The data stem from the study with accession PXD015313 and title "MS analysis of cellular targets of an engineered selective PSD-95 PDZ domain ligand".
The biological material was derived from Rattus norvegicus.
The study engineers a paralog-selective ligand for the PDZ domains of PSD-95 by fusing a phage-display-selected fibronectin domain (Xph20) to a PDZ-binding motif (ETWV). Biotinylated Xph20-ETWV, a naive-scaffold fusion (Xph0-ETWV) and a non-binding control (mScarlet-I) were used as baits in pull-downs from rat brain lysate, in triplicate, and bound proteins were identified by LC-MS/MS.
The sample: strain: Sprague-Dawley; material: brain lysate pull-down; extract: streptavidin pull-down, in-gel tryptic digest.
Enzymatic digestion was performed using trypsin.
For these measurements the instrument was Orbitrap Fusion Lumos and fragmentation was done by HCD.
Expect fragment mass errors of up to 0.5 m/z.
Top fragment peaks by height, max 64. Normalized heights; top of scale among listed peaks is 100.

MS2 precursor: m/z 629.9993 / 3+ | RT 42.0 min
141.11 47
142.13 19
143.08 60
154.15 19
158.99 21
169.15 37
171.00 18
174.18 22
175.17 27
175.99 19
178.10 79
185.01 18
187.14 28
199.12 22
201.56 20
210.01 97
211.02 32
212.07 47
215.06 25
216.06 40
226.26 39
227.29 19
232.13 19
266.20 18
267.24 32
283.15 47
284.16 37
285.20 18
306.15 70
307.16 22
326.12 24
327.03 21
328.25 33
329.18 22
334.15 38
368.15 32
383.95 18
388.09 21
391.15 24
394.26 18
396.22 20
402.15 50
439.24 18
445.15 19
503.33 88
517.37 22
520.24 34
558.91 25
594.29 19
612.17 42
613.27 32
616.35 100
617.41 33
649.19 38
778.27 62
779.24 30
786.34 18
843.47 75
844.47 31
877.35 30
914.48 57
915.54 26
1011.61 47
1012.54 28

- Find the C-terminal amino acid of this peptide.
  Arginine, written R.

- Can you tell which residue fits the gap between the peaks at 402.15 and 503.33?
  Peak-to-peak difference 101.18; matches threonine (T), residue mass 101.05.

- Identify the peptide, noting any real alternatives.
  (cam)-LYGEEEVPAGGIITGIGR
Confidence: probable, 90%

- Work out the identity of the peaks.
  {"143.08": "a1", "171.00": "b1", "175.17": "y1", "201.56": "y4++", "215.06": "y2-NH3", "232.13": "y2", "306.15": "a2", "334.15": "b2", "391.15": "b3", "402.15": "y4", "503.33": "y5", "520.24": "b4", "616.35": "y6", "617.41": "y6 isotope", "649.19": "b5", "778.27": "b6", "779.24": "b6 isotope", "786.34": "y8", "843.47": "y9", "844.47": "y9 isotope", "877.35": "b7", "914.48": "y10", "915.54": "y10 isotope", "1011.61": "y11", "1012.54": "y11 isotope"}

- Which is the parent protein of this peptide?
  Methylcrotonoyl-CoA carboxylase beta chain, mitochondrial (Mccc2, Q5XIT9), residues 108 to 125.

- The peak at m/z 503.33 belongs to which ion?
  That's y5 at m/z 503.33, in other words the last 5 residues (TGIGR), charge 1+.

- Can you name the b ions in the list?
  b1, b2, b3, b4, b5, b6 and b7.

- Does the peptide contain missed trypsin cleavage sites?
  Zero.